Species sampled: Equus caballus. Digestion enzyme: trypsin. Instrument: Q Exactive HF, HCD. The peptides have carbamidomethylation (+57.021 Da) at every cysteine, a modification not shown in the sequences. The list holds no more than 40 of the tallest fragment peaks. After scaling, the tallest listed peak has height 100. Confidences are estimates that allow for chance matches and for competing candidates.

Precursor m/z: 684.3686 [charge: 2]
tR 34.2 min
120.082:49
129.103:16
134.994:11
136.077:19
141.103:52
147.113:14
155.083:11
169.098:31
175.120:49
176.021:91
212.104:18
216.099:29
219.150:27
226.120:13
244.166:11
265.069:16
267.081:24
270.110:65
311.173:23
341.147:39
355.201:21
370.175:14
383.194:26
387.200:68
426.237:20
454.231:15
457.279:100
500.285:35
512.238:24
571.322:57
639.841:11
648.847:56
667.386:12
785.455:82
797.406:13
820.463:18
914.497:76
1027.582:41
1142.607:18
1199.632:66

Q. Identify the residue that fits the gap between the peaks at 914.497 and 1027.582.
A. Between the peaks lies a gap of 113.085, matching leucine or isoleucine (L/I), for which the residue mass is 113.084.

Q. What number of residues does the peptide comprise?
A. 13 residues in total.

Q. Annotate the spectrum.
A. y7 at 785.455, y8 at 914.497, y3 at 387.200, y11 at 1199.632, internal-PGD at 270.110, y5 at 571.322, y12++ at 648.847, a2 at 141.103, y1 at 175.120, y9 at 1027.582, b4 at 341.147, y4 at 500.285, b2 at 169.098, internal-PGDL at 383.194, internal-PGDLE at 512.238, a5 at 426.237, y10 at 1142.607, b5 at 454.231, y3-NH3 at 370.175, b8 at 797.406, b3 at 226.120, y6-NH3 at 667.386, internal-PG at 155.083, y12-H2O++ at 639.841

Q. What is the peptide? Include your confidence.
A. APGDLETLALPDR, near certain, 99%